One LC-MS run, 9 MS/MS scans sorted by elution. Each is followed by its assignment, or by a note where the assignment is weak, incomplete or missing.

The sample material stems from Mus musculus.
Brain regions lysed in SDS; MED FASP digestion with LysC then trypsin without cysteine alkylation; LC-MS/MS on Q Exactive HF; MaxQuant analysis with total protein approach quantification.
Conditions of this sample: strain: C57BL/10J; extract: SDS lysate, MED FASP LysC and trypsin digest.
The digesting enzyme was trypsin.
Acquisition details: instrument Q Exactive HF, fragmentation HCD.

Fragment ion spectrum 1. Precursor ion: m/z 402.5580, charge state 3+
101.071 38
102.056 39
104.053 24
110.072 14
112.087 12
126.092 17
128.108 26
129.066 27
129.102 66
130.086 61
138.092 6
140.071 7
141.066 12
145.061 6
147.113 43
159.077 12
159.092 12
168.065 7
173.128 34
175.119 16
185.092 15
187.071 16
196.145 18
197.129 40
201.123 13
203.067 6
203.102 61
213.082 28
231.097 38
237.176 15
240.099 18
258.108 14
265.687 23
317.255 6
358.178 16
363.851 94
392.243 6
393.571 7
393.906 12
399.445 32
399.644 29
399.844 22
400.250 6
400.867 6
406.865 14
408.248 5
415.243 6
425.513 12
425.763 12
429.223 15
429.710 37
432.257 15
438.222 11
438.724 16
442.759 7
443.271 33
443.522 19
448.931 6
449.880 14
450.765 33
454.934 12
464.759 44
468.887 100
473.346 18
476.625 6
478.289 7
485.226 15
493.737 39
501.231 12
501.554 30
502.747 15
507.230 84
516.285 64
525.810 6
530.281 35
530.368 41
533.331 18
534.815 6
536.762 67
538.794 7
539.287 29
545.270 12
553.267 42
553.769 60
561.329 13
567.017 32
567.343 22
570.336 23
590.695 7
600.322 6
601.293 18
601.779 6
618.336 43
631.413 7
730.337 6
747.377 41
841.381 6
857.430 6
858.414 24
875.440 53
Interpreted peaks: -
Proposed sequence: none found

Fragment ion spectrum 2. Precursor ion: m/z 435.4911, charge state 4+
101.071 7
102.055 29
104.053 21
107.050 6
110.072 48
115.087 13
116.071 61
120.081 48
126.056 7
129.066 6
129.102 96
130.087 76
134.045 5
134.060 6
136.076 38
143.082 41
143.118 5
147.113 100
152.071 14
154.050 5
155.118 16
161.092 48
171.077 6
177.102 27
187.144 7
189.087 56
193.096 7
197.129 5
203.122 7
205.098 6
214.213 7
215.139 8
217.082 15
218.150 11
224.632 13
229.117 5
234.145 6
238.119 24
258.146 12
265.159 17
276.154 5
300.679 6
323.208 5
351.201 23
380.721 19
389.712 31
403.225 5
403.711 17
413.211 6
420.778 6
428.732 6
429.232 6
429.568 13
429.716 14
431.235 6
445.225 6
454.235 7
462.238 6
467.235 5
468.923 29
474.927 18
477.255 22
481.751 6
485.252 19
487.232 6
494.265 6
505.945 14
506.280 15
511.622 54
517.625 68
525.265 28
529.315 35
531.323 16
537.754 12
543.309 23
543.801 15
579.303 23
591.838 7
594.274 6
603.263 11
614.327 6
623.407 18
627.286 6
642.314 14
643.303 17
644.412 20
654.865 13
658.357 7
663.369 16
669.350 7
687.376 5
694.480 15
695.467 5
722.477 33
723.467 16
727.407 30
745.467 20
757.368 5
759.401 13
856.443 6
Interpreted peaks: 101.07 (imm Q); 104.05 (imm M); 110.07 (imm H); 129.10 (y1-H2O); 130.09 (y1-NH3); 147.11 (y1); 161.09 (a2); 171.08 (b2-H2O); 189.09 (b2); 258.15 (a3); 431.24 (parent-NH3^4); 517.63 (y13^3); 531.32 (y4); 644.41 (y5); 654.87 (y11-NH3^2); 663.37 (y11^2); 669.35 (internal-PQVRGM); 727.41 (y12^2); 745.47 (y6)
Proposed sequence: STPQVRGMHTIIRDK
Certainty: 90%
Protein match: Uridine-cytidine kinase-like 1 (Uckl1, Q91YL3)

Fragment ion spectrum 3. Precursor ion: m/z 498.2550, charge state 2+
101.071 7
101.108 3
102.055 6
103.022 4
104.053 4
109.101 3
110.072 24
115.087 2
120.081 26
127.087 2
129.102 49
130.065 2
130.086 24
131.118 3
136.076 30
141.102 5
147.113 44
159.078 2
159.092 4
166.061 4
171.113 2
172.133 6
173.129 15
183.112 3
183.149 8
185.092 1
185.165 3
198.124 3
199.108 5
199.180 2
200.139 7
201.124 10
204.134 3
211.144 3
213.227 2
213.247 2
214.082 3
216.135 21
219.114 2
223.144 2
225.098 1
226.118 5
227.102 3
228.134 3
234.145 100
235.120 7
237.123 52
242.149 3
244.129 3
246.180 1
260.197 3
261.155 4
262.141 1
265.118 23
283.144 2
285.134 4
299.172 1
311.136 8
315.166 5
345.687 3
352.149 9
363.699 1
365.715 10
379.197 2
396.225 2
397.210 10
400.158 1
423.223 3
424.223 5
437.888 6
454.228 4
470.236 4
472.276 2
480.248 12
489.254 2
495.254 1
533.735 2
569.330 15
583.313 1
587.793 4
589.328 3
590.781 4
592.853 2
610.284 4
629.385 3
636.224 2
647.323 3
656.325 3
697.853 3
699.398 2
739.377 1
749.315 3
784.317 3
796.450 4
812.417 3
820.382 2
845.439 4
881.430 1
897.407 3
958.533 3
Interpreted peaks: -
Proposed sequence: no confident match

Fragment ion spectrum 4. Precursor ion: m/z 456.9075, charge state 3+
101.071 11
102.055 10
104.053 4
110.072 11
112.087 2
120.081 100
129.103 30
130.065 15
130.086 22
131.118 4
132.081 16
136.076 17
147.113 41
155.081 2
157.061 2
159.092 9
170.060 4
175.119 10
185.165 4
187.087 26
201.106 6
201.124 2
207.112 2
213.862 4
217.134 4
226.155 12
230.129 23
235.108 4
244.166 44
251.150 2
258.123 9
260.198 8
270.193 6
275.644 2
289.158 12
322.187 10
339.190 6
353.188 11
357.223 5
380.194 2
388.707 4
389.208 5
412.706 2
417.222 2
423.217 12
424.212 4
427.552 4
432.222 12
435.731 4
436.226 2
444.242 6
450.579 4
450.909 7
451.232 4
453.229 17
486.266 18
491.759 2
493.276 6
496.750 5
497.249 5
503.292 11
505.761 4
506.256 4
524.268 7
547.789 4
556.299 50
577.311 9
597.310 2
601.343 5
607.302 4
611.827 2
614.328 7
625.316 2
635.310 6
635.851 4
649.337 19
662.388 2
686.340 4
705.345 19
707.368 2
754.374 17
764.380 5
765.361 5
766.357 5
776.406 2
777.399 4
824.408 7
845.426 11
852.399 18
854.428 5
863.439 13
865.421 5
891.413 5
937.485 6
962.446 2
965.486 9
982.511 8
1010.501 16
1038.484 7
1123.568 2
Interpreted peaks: 102.06 (imm E); 112.09 (imm R-NH3); 120.08 (imm F); 129.10 (y1-H2O); 130.09 (y1-NH3); 147.11 (y1); 159.09 (imm W); 230.13 (a2); 258.12 (b2); 260.20 (y2); 450.91 (parent-H2O^3); 451.23 (parent-NH3^3); 547.79 (y9-NH3^2); 556.30 (y9^2); 649.34 (y10^2); 707.37 (y6); 854.43 (y7); 962.45 (b8)
Proposed sequence: AWTRFGENFIK
Certainty: 95%
Protein match: Purine-rich element-binding protein gamma (Purg, Q8R4E6)
Another precursor seems to contribute: HLEIIYAINQR (3+, m/z 457.26): 175.12 (y1); 251.15 (b2); 380.19 (b3); 417.22 (y3); 493.28 (b4); 601.34 (y5)

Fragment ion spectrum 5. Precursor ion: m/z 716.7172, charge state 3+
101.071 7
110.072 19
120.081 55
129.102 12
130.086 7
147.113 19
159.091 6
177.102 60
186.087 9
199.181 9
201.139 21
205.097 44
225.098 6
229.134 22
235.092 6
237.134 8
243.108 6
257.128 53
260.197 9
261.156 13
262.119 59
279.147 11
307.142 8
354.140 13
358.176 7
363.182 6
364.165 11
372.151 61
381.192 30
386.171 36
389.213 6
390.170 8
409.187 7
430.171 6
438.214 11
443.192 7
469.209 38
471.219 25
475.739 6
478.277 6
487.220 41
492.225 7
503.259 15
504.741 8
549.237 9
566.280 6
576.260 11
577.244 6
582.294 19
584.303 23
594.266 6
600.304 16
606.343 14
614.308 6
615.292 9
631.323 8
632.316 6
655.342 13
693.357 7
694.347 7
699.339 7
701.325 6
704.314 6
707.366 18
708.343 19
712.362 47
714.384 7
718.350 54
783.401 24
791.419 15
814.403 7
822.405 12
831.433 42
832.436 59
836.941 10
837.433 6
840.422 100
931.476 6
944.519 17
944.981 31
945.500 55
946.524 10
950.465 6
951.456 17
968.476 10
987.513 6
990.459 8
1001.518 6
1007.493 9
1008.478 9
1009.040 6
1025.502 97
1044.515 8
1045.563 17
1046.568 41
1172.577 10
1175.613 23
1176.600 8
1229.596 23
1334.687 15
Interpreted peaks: -
Proposed sequence: unknown
Part of the spectrum fits: GFGFGQGAGALVHSE (2+, m/z 717.35): 205.10 (b2); 235.09 (y2); 262.12 (b3); 372.15 (y3); 409.19 (b4); 471.22 (y4); 584.30 (y5); 594.27 (b6); 655.34 (y6); 712.36 (y7); 783.40 (y8); 840.42 (y9); 968.48 (y10); 1025.50 (y11); 1172.58 (y12); 1229.60 (y13)

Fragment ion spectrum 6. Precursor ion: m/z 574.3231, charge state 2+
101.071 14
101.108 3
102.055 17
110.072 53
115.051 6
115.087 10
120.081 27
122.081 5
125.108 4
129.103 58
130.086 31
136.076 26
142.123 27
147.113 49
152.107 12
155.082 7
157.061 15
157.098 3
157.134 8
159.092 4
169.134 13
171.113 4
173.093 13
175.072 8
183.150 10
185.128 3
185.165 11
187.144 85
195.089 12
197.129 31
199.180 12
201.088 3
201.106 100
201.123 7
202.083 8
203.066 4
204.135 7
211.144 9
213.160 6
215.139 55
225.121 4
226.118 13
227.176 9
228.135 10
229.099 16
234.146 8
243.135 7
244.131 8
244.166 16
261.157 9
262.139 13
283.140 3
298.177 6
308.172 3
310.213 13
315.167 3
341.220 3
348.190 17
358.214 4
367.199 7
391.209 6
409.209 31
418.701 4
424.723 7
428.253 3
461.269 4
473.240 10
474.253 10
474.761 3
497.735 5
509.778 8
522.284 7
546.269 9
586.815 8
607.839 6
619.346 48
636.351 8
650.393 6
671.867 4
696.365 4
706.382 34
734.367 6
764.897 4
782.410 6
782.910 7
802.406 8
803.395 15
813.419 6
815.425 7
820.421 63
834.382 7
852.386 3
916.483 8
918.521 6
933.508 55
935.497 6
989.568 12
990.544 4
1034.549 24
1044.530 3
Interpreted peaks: -
Proposed sequence: unidentified

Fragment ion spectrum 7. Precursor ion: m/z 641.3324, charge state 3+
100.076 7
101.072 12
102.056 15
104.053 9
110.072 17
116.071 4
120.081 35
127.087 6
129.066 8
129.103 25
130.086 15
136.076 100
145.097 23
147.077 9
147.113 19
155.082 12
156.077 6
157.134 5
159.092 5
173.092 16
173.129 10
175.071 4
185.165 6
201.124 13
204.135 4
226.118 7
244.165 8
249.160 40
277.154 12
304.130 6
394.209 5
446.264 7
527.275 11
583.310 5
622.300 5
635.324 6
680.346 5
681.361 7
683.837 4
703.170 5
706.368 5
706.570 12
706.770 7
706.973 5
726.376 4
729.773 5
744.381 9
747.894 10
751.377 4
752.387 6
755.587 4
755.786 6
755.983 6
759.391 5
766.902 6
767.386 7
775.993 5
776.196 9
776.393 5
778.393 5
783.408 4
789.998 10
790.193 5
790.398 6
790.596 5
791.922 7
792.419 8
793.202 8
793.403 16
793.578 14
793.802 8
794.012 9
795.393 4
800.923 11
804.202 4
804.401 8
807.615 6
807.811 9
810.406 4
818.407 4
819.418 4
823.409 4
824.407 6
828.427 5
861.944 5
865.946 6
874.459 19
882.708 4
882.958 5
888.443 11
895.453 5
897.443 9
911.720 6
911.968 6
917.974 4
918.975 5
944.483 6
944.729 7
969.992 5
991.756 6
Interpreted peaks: 102.06 (imm E); 104.05 (imm M); 120.08 (imm F); 129.10 (y1-H2O); 130.09 (y1-NH3); 147.08 (a2); 147.11 (y1); 159.09 (imm W); 175.07 (b2); 204.14 (y2); 304.13 (b3-H2O); 583.31 (y13^3); 635.32 (parent-H2O^3); 744.38 (y11^2); 791.92 (y12-H2O^2); 792.42 (y12-NH3^2); 800.92 (y12^2); 865.95 (y13-NH3^2); 874.46 (y13^2); 888.44 (b14^2); 917.97 (y14^2)
Proposed sequence: SSFLIMWRRPEEWGK
Certainty: 95%
Protein match: Vacuolar protein-sorting-associated protein 25 (Vps25, Q9CQ80)

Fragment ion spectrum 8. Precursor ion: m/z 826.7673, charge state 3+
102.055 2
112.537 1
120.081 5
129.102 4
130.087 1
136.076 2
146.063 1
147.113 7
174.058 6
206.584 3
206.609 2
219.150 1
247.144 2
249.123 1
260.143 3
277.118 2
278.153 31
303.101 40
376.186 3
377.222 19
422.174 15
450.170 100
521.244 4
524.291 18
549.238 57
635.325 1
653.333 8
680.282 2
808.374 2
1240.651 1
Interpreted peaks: -
Proposed sequence: unknown

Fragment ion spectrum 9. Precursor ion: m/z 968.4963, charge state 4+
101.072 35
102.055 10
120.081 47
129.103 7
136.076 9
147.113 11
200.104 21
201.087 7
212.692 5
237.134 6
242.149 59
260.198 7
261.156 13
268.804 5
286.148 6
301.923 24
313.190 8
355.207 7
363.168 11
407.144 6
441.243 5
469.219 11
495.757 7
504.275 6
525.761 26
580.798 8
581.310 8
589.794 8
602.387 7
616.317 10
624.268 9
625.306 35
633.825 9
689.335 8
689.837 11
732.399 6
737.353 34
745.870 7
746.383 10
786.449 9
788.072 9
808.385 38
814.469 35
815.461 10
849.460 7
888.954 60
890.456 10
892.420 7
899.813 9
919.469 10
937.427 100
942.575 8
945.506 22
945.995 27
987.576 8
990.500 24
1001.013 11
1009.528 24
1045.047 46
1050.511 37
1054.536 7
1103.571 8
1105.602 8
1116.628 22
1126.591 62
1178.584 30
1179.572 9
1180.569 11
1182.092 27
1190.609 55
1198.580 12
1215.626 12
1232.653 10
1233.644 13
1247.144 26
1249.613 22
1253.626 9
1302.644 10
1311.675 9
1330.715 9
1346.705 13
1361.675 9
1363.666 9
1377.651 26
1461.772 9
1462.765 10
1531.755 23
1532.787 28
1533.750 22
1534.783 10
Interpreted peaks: -
Proposed sequence: unidentified